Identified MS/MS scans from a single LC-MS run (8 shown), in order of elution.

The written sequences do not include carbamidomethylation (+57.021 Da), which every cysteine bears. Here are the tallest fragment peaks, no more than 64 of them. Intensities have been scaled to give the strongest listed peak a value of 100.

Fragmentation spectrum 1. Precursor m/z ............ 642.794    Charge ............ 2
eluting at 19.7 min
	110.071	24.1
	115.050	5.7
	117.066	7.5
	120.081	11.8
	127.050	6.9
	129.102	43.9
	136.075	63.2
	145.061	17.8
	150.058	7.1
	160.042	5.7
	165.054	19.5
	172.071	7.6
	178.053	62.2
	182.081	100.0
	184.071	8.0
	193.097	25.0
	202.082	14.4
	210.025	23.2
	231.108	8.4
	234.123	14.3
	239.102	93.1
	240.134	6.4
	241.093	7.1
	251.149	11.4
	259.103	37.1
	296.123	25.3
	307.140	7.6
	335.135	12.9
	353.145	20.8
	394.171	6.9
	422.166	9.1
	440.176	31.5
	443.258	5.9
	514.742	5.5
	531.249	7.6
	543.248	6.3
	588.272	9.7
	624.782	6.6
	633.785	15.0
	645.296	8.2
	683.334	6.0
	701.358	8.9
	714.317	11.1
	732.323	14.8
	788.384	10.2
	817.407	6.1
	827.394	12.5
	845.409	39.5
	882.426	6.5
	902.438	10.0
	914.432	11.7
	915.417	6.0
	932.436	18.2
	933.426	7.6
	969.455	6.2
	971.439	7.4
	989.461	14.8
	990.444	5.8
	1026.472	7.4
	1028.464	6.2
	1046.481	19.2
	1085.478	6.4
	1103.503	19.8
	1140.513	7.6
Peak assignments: int GG at 115.05, a2 at 117.07, b2-H2O at 127.05, Imm-Y at 136.08, b2 at 145.06, int GGG at 172.07, y1 at 182.08, b3-H2O at 184.07, b3 at 202.08, a4 at 231.11, y2 at 239.10, b4-H2O at 241.09, b4 at 259.10, y3 at 296.12, y4-H2O at 335.14, y4 at 353.15, y5-H2O at 422.17, y5 at 440.18, b14-H2O^2 at 514.74, b7 at 531.25, b15-H2O^2 at 543.25, b8 at 588.27, p-H2O^2 at 633.79, b9 at 645.30, b10-H2O at 714.32, b10 at 732.32, b11-H2O at 827.39, b11 at 845.41, y10 at 882.43, b12-H2O at 914.43, b12-NH3 at 915.42, b12 at 932.44, y11 at 969.46, b13 at 989.46, y12 at 1026.47, b14-H2O at 1028.46, b14 at 1046.48, b15 at 1103.50
Peptide matches:
1. GSGGGSKGGSISGGGY (very high, 99%)

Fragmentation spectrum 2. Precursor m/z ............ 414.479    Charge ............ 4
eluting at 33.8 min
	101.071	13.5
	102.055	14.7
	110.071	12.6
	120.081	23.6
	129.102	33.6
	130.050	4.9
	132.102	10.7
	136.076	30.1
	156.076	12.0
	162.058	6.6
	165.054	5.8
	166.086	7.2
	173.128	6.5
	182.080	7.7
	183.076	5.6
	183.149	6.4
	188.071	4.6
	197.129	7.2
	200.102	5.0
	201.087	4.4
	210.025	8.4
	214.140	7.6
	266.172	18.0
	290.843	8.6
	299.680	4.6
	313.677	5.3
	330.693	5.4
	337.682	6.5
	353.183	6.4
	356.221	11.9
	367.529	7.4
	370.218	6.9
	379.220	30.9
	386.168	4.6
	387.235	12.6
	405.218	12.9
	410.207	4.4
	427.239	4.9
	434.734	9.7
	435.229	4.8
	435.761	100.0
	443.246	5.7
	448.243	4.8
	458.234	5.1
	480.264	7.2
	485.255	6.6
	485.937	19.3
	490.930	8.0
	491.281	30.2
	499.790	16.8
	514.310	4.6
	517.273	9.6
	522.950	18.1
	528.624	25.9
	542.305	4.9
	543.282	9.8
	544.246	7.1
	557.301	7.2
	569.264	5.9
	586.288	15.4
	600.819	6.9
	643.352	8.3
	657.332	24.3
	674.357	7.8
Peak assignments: Imm-Q at 101.07, Imm-E at 102.06, y1 at 132.10, b2-NH3 at 183.08, b2 at 200.10, y3-NH3^2 at 214.14, y4^2 at 266.17, y7^3 at 290.84, y5^2 at 330.69, y6^2 at 387.24, y7^2 at 435.76, int RVSD at 458.23, y12^3 at 485.94, y8-NH3^2 at 491.28, y8^2 at 499.79, y4-NH3 at 514.31, y13^3 at 528.62, b5 at 542.31, y9^2 at 557.30, y10^2 at 600.82, y5-NH3 at 643.35, b6 at 657.33
Peptide matches:
1. AQRVSDQPLESRRL (very high, 99%)

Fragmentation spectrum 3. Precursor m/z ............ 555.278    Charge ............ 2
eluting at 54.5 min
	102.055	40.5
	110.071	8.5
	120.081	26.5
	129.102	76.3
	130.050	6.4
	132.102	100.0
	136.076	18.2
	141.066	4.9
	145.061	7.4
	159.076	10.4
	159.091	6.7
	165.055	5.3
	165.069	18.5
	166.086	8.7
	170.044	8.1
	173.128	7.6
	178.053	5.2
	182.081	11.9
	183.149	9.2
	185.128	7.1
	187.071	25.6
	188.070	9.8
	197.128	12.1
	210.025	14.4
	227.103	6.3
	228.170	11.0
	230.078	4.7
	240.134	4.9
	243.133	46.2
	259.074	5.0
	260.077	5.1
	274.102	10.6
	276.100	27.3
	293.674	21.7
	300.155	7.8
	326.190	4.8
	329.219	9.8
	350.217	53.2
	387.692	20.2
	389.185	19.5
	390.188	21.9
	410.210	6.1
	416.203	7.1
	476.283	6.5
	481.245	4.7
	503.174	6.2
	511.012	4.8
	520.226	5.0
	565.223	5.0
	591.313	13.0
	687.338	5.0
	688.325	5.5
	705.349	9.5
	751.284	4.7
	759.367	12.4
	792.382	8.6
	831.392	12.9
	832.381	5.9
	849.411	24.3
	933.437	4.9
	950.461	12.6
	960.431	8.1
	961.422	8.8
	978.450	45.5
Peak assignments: Imm-E at 102.06, Imm-F at 120.08, y1 at 132.10, b2 at 228.17, y2-H2O at 243.13, int SGE at 274.10, y3-H2O at 300.16, b3 at 329.22, b7-H2O^2 at 387.69, b8-H2O^2 at 416.20, b4 at 476.28, b5 at 591.31, b6-H2O at 687.34, b6-NH3 at 688.33, b6 at 705.35, b7 at 792.38, b8-H2O at 831.39, b8-NH3 at 832.38, b8 at 849.41, a9 at 950.46, b9-H2O at 960.43, b9-NH3 at 961.42, b9 at 978.45
Peptide matches:
1. KVTFDNSGEL (very high, 99%)

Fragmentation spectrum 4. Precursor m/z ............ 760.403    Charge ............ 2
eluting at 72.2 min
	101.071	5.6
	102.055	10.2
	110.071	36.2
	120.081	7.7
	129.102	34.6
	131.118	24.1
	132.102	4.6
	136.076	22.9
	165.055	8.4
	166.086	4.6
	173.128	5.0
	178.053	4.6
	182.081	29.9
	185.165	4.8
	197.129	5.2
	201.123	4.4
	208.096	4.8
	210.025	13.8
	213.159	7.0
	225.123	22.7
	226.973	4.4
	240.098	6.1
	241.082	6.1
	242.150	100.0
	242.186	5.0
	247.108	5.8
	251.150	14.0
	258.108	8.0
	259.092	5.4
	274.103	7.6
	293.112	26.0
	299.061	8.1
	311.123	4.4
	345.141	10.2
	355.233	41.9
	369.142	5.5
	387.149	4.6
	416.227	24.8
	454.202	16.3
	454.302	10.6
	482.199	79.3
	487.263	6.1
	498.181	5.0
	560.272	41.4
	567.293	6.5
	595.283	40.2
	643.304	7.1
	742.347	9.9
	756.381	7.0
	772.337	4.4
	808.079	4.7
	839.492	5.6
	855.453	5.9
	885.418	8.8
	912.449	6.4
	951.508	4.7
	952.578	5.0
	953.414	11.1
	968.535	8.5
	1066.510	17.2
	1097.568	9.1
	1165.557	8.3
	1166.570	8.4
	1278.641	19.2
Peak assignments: Imm-Q at 101.07, Imm-E at 102.06, Imm-Y at 136.08, y1 at 182.08, b2-NH3 at 225.12, b2 at 242.15, y2-H2O at 293.11, y2 at 311.12, b3 at 355.23, int EQE-H2O at 369.14, int EQE at 387.15, b4 at 454.30, b8 at 952.58, y7 at 953.41, y8 at 1066.51, y9 at 1165.56, y9+i at 1166.57, y10 at 1278.64
Peptide matches:
1. IQLVLKQEQEEY (very high, 99%)

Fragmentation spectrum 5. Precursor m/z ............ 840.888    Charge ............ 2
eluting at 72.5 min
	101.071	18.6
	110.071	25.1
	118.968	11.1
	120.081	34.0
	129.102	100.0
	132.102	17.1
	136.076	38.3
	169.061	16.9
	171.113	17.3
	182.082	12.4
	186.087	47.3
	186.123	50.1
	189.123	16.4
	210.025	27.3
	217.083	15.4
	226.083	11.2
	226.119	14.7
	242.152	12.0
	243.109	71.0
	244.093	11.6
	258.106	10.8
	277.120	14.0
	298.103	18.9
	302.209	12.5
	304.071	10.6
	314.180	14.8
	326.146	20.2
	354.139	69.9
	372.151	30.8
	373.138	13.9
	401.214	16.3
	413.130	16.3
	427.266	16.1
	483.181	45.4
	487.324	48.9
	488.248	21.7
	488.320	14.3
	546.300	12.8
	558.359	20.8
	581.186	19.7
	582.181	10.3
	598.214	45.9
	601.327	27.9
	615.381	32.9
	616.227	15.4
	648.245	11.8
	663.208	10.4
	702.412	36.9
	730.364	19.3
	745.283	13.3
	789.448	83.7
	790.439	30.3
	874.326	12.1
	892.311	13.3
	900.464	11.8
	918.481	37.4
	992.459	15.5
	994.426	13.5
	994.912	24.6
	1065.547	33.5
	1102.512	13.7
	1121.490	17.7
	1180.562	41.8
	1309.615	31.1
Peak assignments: Imm-Q at 101.07, Imm-F at 120.08, y1 at 132.10, b2-H2O at 169.06, y2-H2O at 171.11, int GQ at 186.09, int GK at 186.12, y2 at 189.12, int ES at 217.08, b3-H2O at 226.08, int GGQ at 243.11, b3 at 244.09, int QE at 258.11, int FE at 277.12, y3 at 302.21, int GAGK at 314.18, b4-H2O at 354.14, b4 at 372.15, int QED at 373.14, b5-H2O at 483.18, y5 at 487.32, y6 at 558.36, b6-H2O at 598.21, y7 at 615.38, b6 at 616.23, y8 at 702.41, b7-H2O at 745.28, y9 at 789.45, b8-H2O at 874.33, y10-H2O at 900.46, y10 at 918.48, y11 at 1065.55, y13 at 1309.62
Peptide matches:
1. EGGQEDFESSGAGKIGL (very high, 99%)

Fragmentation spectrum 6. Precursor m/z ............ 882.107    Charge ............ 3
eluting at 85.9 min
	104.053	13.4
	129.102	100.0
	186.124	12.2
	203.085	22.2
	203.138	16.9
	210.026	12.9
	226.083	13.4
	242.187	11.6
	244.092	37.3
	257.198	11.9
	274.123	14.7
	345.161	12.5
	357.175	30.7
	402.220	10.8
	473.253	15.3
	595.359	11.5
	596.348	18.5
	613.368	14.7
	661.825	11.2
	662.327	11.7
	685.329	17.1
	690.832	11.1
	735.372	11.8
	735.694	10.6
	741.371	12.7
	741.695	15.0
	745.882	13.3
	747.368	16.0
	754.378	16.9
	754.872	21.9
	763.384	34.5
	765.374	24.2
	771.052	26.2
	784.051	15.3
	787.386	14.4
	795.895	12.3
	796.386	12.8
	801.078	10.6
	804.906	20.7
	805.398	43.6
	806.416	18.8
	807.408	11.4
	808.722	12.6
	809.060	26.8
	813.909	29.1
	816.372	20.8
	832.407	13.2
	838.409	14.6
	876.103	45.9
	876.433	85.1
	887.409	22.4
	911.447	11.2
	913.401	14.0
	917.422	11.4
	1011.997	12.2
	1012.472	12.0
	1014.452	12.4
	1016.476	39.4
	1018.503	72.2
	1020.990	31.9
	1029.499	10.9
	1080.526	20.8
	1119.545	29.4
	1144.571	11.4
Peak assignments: Imm-M at 104.05, int GK at 186.12, int AM at 203.09, y2 at 203.14, b2-H2O at 226.08, int IK at 242.19, b2 at 244.09, int KK at 257.20, int AAM at 274.12, b3 at 357.18, int WGKT at 473.25, b5-H2O at 595.36, b5 at 613.37, b11-H2O^2 at 661.83, b11-H2O^2+i at 662.33, b12-NH3^2 at 690.83, y14^2 at 745.88, b13-H2O^2 at 754.38, b13-NH3^2 at 754.87, b13^2 at 763.38, y22^3 at 801.08, b14-H2O^2 at 804.91, b14-NH3^2 at 805.40, y8 at 806.42, b14^2 at 813.91, p-H2O^3 at 876.10, p-NH3^3 at 876.43, b18-NH3^2 at 1012.47, y19^2 at 1016.48, y10 at 1018.50, b18^2 at 1020.99, y20^2 at 1080.53, y11 at 1119.55, y21^2 at 1144.57
Peptide matches:
1. QDIKKPAEDEWGKTPDAMKAAMAL (high, 90%)

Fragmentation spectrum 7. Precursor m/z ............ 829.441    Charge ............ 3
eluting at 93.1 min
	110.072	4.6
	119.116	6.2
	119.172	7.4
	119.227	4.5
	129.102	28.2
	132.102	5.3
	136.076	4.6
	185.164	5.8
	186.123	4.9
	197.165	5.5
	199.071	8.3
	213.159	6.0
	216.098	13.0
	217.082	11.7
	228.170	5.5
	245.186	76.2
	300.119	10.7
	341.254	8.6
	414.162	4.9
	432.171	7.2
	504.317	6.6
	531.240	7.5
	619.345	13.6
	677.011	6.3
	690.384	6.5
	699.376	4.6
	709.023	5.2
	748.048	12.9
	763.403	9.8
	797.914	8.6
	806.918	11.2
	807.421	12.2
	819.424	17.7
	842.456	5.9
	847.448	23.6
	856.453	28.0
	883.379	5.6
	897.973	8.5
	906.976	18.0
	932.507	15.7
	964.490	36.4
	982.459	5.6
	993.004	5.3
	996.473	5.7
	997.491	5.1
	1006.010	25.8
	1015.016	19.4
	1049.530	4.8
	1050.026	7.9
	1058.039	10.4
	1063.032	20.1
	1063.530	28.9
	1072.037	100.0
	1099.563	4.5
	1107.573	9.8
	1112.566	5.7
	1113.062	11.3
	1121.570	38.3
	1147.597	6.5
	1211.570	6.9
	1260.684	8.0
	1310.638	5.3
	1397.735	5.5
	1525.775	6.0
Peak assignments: Imm-H at 110.07, y1 at 132.10, Imm-Y at 136.08, int VL-CO at 185.16, int TD-H2O at 199.07, int VL at 213.16, int SQ at 216.10, int TD at 217.08, b2 at 228.17, y2 at 245.19, b3 at 341.25, int TDTN at 432.17, b4 at 504.32, b5 at 619.35, b6 at 690.38, b12^2 at 699.38, b13^2 at 763.40, b14-H2O^2 at 797.91, b14^2 at 806.92, b14^2+i at 807.42, b7 at 819.42, b15-H2O^2 at 847.45, b15^2 at 856.45, b16-H2O^2 at 897.97, b16^2 at 906.98, b8 at 932.51, b17^2 at 964.49, b18-H2O^2 at 1006.01, b18^2 at 1015.02, b19-H2O^2 at 1063.03, b19-NH3^2 at 1063.53, b19^2 at 1072.04, b20-H2O^2 at 1112.57, b20-NH3^2 at 1113.06, b20^2 at 1121.57, b10 at 1147.60, b11 at 1260.68, b12 at 1397.74
Peptide matches:
1. KVLYDAEISQIHQSVTDTNVIL (very high, 99%)

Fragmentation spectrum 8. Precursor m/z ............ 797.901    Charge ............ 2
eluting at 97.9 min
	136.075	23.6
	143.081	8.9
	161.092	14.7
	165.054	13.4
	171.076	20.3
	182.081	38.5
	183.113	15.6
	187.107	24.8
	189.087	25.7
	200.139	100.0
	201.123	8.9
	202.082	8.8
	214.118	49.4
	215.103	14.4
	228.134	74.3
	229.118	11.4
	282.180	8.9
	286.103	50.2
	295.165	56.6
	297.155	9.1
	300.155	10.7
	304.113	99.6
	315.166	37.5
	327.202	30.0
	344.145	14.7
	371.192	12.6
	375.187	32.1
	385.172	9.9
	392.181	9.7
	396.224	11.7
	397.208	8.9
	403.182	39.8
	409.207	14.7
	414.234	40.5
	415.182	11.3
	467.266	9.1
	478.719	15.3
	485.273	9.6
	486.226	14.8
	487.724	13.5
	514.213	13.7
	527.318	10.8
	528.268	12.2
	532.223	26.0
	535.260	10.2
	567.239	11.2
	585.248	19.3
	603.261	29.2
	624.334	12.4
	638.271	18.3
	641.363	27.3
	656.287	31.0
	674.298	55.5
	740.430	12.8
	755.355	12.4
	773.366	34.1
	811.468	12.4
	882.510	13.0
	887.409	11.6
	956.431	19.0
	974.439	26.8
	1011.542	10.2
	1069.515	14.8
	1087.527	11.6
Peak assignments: Imm-Y at 136.08, int AA at 143.08, a2 at 161.09, b2-H2O at 171.08, y1 at 182.08, int SL-H2O at 183.11, int DV-CO at 187.11, b2 at 189.09, int NL-CO at 200.14, int SL at 201.12, int NS at 202.08, int VN at 214.12, int DV at 215.10, int NL at 228.13, int VE at 229.12, b3-H2O at 286.10, y2 at 295.17, int NSL-H2O at 297.16, int VEA at 300.16, b3 at 304.11, int NSL at 315.17, int LVN at 327.20, int DVE at 344.15, int VEAA at 371.19, a4 at 375.19, b4-H2O at 385.17, y3-NH3 at 392.18, b4 at 403.18, y3 at 409.21, int VNSL at 414.23, int DVEA at 415.18, b5-H2O at 514.21, b5 at 532.22, b6-H2O at 585.25, b6 at 603.26, b7-H2O at 656.29, b7 at 674.30, b8-H2O at 755.36, b8 at 773.37, b9 at 887.41, b10-H2O at 956.43, b10 at 974.44, b11-H2O at 1069.52, b11 at 1087.53
Peptide matches:
1. STDVEAAVNSLVNLY (very high, 99%)

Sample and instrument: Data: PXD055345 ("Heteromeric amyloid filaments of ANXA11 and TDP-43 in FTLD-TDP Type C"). The sample was obtained from Homo sapiens. Recorded for this sample: material: prefrontal cortex, sarkosyl-insoluble filament extract; clinical group: FTLD-TDP type C; extract: sarkosyl-insoluble, chymotrypsin digest; fraction: 1. Peptides were generated by digestion with chymotrypsin. MS2 spectra: HCD, acquired on Q Exactive Plus.